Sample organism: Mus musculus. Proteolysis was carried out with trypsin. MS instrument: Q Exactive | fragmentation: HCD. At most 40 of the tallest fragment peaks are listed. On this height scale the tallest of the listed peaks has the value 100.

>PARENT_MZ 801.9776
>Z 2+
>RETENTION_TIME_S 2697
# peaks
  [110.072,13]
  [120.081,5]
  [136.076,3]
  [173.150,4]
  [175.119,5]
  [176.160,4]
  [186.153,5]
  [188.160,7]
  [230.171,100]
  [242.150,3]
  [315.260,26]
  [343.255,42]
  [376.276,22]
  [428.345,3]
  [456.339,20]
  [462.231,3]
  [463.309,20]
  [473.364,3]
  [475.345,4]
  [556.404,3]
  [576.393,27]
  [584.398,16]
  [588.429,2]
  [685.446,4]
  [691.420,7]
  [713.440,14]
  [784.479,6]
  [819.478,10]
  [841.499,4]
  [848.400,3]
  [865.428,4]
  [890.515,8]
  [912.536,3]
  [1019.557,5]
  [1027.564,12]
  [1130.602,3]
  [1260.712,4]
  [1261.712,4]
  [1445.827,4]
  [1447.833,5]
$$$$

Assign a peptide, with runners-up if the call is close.
1. [TMT6plex]-ILQEAGADISK[TMT6plex] (prob. 99%)

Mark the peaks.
{"230.171": "intact tag", "343.255": "b_1", "576.393": "y_3", "315.260": "a_1", "376.276": "y_1", "463.309": "y_2", "456.339": "b_2", "584.398": "b_3", "713.440": "b_4", "1027.564": "b_8", "819.478": "y_6", "890.515": "y_7", "691.420": "y_4", "784.479": "b_5", "1019.557": "y_8", "685.446": "a_4", "1261.712": "y_10 isotope", "1260.712": "y_10", "841.499": "b_6", "556.404": "a_3", "912.536": "b_7", "428.345": "a_2", "242.150": "int. LQ"}

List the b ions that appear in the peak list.
b1, b2, b3, b4, b5, b6, b7 and b8.